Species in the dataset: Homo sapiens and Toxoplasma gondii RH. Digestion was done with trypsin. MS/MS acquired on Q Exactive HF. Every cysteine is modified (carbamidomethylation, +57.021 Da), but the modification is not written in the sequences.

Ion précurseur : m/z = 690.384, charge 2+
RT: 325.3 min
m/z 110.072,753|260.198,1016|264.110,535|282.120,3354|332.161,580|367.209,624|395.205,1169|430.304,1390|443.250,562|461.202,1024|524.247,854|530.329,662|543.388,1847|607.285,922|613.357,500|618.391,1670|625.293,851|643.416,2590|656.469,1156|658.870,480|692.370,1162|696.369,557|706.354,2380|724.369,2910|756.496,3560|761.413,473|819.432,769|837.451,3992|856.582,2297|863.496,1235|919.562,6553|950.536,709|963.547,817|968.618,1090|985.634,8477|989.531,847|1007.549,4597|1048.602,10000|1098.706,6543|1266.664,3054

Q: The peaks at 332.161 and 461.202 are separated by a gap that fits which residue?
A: A residue mass of 129.043, that of glutamate (E), matches the observed gap of 129.041.

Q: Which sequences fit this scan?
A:
  LW[+31.9898]EYLLELLR [probable, 90%]

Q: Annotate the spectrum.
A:
  530.329 y4
  643.416 y5 +L
  756.496 y6 +L
  919.562 y7 +Y
  1048.602 y8 +E
  1266.664 y9 +W[+31.9898]
  332.161 b2 +LW[+31.9898]
  461.202 b3 +E

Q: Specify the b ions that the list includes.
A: b2 and b3.